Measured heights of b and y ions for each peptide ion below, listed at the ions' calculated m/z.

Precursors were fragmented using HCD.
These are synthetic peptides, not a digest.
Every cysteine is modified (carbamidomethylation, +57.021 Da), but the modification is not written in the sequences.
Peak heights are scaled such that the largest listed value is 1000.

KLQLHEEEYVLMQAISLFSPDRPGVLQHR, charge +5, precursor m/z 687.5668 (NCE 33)
peak 175.119 188 "y1"
peak 218.134 25 "y5^3+"
peak 242.186 56 "b2"
peak 440.236 22 "y3"
peak 461.582 28 "b11^3+"
peak 481.786 214 "y8^2+"
peak 504.261 95 "b8^2+"
peak 505.262 37 "b12^3+"
peak 539.299 25 "y9^2+"
peak 547.948 29 "b13^3+"
peak 571.627 40 "b14^3+"
peak 585.793 290 "b9^2+"
peak 587.826 247 "y10^2+"
peak 631.342 550 "y11^2+"
peak 635.327 594 "b10^2+"
peak 638.333 42 "b16^3+"
peak 691.869 676 "b11^2+"
peak 704.876 1000 "y12^2+"
peak 757.390 197 "b12^2+"
peak 761.418 643 "y13^2+"
peak 804.934 980 "y14^2+"
peak 821.419 154 "b13^2+"
peak 856.937 172 "b14^2+"
peak 861.476 161 "y15^2+"
peak 878.473 59 "b7"
peak 896.995 88 "y16^2+"
peak 1269.647 59 "b10"
peak 1382.731 38 "b11"

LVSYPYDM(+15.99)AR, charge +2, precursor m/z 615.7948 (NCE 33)
peak 175.119 65 "y1"
peak 213.160 566 "b2"
peak 246.156 20 "y2"
peak 300.192 283 "b3"
peak 384.671 564 "y6^2+"
peak 393.191 93 "y3"
peak 463.255 9 "b4"
peak 466.203 63 "y7^2+"
peak 508.218 70 "y4"
peak 559.253 7 "y9^2+"
peak 671.282 121 "y5"
peak 768.334 1000 "y6"
peak 931.398 121 "y7"
peak 1018.430 618 "y8"
peak 1117.498 38 "y9"

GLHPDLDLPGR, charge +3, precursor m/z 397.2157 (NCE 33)
peak 165.100 227 "y3^2+"
peak 171.113 85 "b2"
peak 175.119 354 "y1"
peak 232.140 215 "y2"
peak 308.172 409 "b3"
peak 329.193 1000 "y3"
peak 405.224 51 "b4"
peak 442.277 70 "y4"
peak 520.251 112 "b5"
peak 633.336 80 "b6"
peak 748.362 354 "b7"

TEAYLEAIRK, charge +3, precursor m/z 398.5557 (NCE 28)
peak 147.113 607 "y1"
peak 231.098 560 "b2"
peak 244.171 180 "y4^2+"
peak 302.135 199 "b3"
peak 303.214 100 "y2"
peak 365.235 473 "y6^2+"
peak 416.298 227 "y3"
peak 446.766 541 "y7^2+"
peak 465.198 51 "b4"
peak 482.285 915 "y8^2+"
peak 487.335 750 "y4"
peak 546.806 338 "y9^2+"
peak 578.282 61 "b5"
peak 616.378 1000 "y5"
peak 729.462 934 "y6"
peak 892.525 130 "y7"

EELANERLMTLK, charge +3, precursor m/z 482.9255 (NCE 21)
peak 147.113 23 "y1"
peak 259.092 30 "b2"
peak 260.197 3 "y2"
peak 361.245 11 "y3"
peak 381.239 22 "y6^2+"
peak 443.214 9 "b4"
peak 445.760 118 "y7^2+"
peak 492.285 14 "y4"
peak 502.781 567 "y8^2+"
peak 538.300 1000 "y9^2+"
peak 594.842 614 "y10^2+"
peak 605.369 12 "y5"
peak 659.363 40 "y11^2+"

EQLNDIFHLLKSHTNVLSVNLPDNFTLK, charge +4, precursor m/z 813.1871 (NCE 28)
peak 147.113 63 "y1"
peak 258.108 104 "b2"
peak 260.197 31 "y2"
peak 361.245 43 "y3"
peak 371.193 20 "b3"
peak 417.721 292 "y7^2+"
peak 474.263 26 "y8^2+"
peak 508.313 25 "y4"
peak 600.262 16 "b5"
peak 612.325 20 "b10^2+"
peak 622.356 86 "y5"
peak 668.362 23 "b17^3+"
peak 697.372 27 "b18^3+"
peak 719.888 17 "b12^2+"
peak 737.383 97 "y6"
peak 834.436 1000 "y7"
peak 945.497 64 "b16^2+"
peak 947.520 111 "y8"
peak 960.519 35 "y25^3+"
peak 997.517 33 "b26^3+"
peak 1002.039 64 "b17^2+"
peak 1045.555 82 "b18^2+"
peak 1061.563 181 "y9"
peak 1095.089 57 "b19^2+"
peak 1110.558 30 "b9"
peak 1127.134 34 "y20^2+"
peak 1152.111 131 "b20^2+"
peak 1160.631 30 "y10"
peak 1223.642 25 "b10"
peak 1247.663 61 "y11"

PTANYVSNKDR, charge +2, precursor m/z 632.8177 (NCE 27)
peak 175.119 382 "y1"
peak 199.108 368 "b2"
peak 384.188 353 "b4"
peak 532.284 180 "y4"
peak 533.767 753 "y9^2+"
peak 547.251 244 "b5"
peak 584.291 1000 "y10^2+"
peak 619.316 763 "y5"
peak 646.320 195 "b6"
peak 718.384 697 "y6"
peak 881.448 504 "y7"
peak 995.490 529 "y8"
peak 1066.528 809 "y9"
peak 1090.516 320 "b10"
peak 1167.575 298 "y10"

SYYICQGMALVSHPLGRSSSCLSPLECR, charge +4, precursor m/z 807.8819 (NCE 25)
peak 175.119 29 "y1"
peak 251.103 459 "b2"
peak 335.150 79 "y2"
peak 414.166 593 "b3"
peak 527.250 67 "b4"
peak 619.302 18 "y16^3+"
peak 674.329 76 "y5"
peak 674.329 76 "b18^3+"
peak 681.335 27 "y18^3+"
peak 687.281 18 "b5"
peak 719.030 21 "y19^3+"
peak 726.340 13 "y12^2+"
peak 742.709 53 "y20^3+"
peak 754.851 29 "y13^2+"
peak 761.361 51 "y6"
peak 786.389 66 "y21^3+"
peak 805.396 383 "y22^3+"
peak 811.393 18 "y14^2+"
peak 848.082 251 "y23^3+"
peak 859.919 347 "y15^2+"
peak 860.913 189 "b15^2+"
peak 874.445 19 "y7"
peak 901.426 1000 "y24^3+"
peak 922.445 23 "b25^3+"
peak 928.449 156 "y16^2+"
peak 939.121 329 "y25^3+"
peak 967.474 16 "b17^2+"
peak 971.965 290 "y17^2+"
peak 993.475 238 "y26^3+"
peak 1021.499 162 "y18^2+"
peak 1078.041 134 "y19^2+"
peak 1113.560 163 "y20^2+"
peak 1121.508 19 "y9"
peak 1179.080 33 "y21^2+"
peak 1207.590 163 "y22^2+"
peak 1271.620 69 "y23^2+"
peak 1351.635 25 "y24^2+"

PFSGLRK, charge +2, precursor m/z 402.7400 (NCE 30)
peak 147.113 49 "y1"
peak 245.128 171 "b2"
peak 280.679 18 "y5^2+"
peak 329.687 36 "b6^2+"
peak 332.160 32 "b3"
peak 354.214 63 "y6^2+"
peak 389.182 18 "b4"
peak 473.319 92 "y4"
peak 560.352 1000 "y5"
peak 707.420 729 "y6"

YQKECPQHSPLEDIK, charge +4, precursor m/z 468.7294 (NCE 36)
peak 147.113 850 "y1"
peak 260.197 1000 "y2"
peak 292.129 214 "b2"
peak 355.152 21 "b5^2+"
peak 357.705 73 "y6^2+"
peak 357.827 53 "b8^3+"
peak 375.224 135 "y3"
peak 386.838 21 "b9^3+"
peak 419.189 16 "b10^3+"
peak 467.708 26 "b7^2+"
peak 469.751 19 "y8^2+"
peak 504.266 191 "y4"
peak 536.237 61 "b8^2+"
peak 538.240 65 "b13^3+"
peak 549.267 80 "b4"
peak 579.753 87 "b9^2+"
peak 582.306 25 "y10^2+"
peak 617.350 161 "y5"
peak 628.280 22 "b10^2+"
peak 662.322 55 "y11^2+"
peak 709.297 59 "b5"
peak 714.403 401 "y6"
peak 801.435 136 "y7"
peak 934.409 54 "b7"
peak 938.494 66 "y8"

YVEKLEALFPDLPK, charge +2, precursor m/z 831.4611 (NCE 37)
peak 147.113 168 "y1"
peak 244.166 1000 "y2"
peak 263.139 304 "b2"
peak 357.250 195 "y3"
peak 392.182 84 "b3"
peak 472.277 40 "y4"
peak 520.277 39 "b4"
peak 569.329 564 "y5"
peak 633.361 119 "b5"
peak 635.874 17 "y11^2+"
peak 716.398 177 "y6"
peak 758.408 12 "b13^2+"
peak 762.403 53 "b6"
peak 829.482 67 "y7"
peak 833.440 64 "b7"
peak 900.519 111 "y8"
peak 946.524 67 "b8"
peak 1029.562 125 "y9"
peak 1093.593 38 "b9"
peak 1142.646 96 "y10"
peak 1270.741 23 "y11"
peak 1305.672 16 "b11"
peak 1399.783 30 "y12"

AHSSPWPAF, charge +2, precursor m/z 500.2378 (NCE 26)
peak 166.086 339 "y1"
peak 209.103 53 "b2"
peak 237.123 39 "y2"
peak 296.135 20 "b3"
peak 333.653 154 "b6^2+"
peak 334.176 665 "y3"
peak 382.180 305 "b7^2+"
peak 383.167 84 "b4"
peak 417.698 114 "b8^2+"
peak 480.220 41 "b5"
peak 617.308 9 "y5"
peak 666.299 1000 "b6"
peak 834.389 280 "b8"

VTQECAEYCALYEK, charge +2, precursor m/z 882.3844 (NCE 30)
peak 147.113 318 "y1"
peak 201.123 222 "b2"
peak 276.155 278 "y2"
peak 439.219 646 "y3"
peak 458.225 205 "b4"
peak 552.303 354 "y4"
peak 623.340 313 "y5"
peak 783.371 466 "y6"
peak 946.434 734 "y7"
peak 1075.476 541 "y8"
peak 1146.514 648 "y9"
peak 1306.544 1000 "y10"
peak 1435.587 753 "y11"

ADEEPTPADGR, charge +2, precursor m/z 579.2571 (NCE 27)
peak 175.119 3 "y1"
peak 187.071 196 "b2"
peak 232.140 71 "y2"
peak 258.132 39 "y5^2+"
peak 308.656 9 "y6^2+"
peak 316.114 219 "b3"
peak 347.167 18 "y3"
peak 357.182 225 "y7^2+"
peak 418.204 8 "y4"
peak 421.704 14 "y8^2+"
peak 445.157 192 "b4"
peak 486.225 10 "y9^2+"
peak 515.257 248 "y5"
peak 542.209 8 "b5"
peak 543.739 3 "y10^2+"
peak 616.305 49 "y6"
peak 643.257 22 "b6"
peak 713.358 1000 "y7"
peak 740.310 1 "b7"
peak 811.347 1 "b8"
peak 842.400 61 "y8"
peak 926.374 3 "b9"
peak 971.443 22 "y9"
peak 1086.470 2 "y10"